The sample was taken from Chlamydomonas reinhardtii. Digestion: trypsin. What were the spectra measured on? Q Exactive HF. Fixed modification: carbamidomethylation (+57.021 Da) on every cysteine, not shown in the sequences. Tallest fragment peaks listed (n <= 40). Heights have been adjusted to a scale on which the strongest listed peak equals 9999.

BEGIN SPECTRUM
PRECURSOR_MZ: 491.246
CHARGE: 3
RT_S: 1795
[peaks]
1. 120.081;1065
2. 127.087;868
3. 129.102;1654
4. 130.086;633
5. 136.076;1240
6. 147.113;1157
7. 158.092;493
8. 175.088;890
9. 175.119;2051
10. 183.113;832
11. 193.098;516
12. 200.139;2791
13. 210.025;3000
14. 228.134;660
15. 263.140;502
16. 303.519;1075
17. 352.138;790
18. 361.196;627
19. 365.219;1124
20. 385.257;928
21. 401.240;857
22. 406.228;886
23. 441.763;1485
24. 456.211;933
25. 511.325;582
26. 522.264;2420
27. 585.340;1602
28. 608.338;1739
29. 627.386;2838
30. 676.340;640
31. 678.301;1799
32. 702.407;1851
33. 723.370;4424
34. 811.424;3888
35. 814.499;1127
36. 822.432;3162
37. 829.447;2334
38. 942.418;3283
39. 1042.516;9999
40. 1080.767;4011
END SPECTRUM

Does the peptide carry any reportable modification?
None.

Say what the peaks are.
y1 +K (147.113) | y3 +FA (365.219) | y3^2 (183.113) | y5 +KD (608.338) | y6 +D (723.370) | y7 +V (822.432) | y9 +GY (1042.516) | b2 +NI (228.134) | y1-H2O (129.102) | y1-NH3 (130.086) | a2 (200.139) | imm. F (120.081) | imm. Y (136.076)

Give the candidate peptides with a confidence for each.
NIAMGYVDKDFAK (0.99)

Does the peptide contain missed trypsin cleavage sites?
Cleavage was missed after K9, for a total of 1.

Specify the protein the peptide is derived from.
Aminomethyltransferase (CHLRE_03g193750v5, A0A2K3DYI9), residues 370 to 382.

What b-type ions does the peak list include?
b2.